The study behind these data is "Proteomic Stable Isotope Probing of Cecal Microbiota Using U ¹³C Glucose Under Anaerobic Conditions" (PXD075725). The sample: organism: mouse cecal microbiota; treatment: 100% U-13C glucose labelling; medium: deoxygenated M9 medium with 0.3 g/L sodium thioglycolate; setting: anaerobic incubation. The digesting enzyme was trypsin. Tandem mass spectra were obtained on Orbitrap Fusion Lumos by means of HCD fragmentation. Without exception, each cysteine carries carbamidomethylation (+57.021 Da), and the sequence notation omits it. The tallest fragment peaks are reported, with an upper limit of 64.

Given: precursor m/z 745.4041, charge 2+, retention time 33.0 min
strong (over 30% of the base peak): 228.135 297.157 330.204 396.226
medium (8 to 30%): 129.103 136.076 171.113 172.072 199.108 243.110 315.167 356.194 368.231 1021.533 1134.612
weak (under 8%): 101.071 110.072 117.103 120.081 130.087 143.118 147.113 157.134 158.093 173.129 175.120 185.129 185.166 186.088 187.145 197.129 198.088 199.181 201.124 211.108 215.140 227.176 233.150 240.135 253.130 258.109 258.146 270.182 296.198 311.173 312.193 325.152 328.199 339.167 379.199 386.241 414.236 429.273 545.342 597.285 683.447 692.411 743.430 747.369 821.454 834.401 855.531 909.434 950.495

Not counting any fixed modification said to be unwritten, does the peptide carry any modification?
Nope.

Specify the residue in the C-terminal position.
Lysine [K].

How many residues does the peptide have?
A total of 14 residues.

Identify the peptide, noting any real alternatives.
GNALIAEEFGKNVK, 0.99

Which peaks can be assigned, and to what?
y1 +K: 147.113
y5: 545.342
y6 +F: 692.411
y7 +E: 821.454
y8 +E: 950.495
y9 +A: 1021.533
y10 +I: 1134.612
b2 +GN: 172.072
b3 +A: 243.110
b4 +L: 356.194
y1-H2O: 129.103
y1-NH3: 130.087
b4-NH3: 339.167
a4: 328.199
imm F: 120.081

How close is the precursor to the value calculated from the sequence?
Using the theoretical m/z of 745.4041, one obtains an error of 0.0 ppm.

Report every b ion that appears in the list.
b2, b3 and b4.